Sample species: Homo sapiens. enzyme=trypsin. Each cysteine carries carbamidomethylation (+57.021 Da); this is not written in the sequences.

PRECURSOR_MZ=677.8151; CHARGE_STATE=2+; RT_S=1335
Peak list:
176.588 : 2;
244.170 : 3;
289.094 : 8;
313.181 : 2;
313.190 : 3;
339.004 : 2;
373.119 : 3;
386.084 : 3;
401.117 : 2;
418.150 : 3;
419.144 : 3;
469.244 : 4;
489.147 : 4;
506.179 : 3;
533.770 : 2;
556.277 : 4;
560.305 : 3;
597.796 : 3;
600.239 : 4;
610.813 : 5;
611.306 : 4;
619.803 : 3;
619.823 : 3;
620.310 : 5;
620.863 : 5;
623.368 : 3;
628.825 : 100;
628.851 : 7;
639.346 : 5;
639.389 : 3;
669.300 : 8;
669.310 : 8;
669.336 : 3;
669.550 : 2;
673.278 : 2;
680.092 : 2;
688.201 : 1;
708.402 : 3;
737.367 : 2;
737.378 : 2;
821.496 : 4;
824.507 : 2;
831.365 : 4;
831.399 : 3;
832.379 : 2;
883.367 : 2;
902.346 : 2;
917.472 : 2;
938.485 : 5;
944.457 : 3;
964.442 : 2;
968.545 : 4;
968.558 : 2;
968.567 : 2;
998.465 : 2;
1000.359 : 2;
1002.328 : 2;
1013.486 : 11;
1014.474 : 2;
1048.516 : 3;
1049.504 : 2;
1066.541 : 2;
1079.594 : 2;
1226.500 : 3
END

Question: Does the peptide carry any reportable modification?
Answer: Yes - phosphorylation on S9.

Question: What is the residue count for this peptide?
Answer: 11 residues.

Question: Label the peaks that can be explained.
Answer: {"244.170": "y2 +PK", "737.367": "y6", "469.244": "y8^2+ +SL", "1066.541": "y9 +E", "533.770": "y9^2+", "597.796": "y10^2+ +Q", "289.094": "b2 +CQ", "831.365": "b7", "944.457": "b8 +L", "313.190": "y3-98", "639.389": "y6-98", "968.558": "y9-98", "1048.516": "y9-18", "1049.504": "y9-17", "401.117": "b3-17", "600.239": "b5-18", "1013.486": "b9-98", "628.825": "prec-98^2+", "669.300": "prec-17^2+"}

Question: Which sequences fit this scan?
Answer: CQESLGRLS[Phospho]PK 99%

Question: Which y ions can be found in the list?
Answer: y2, y6, y8, y9 and y10.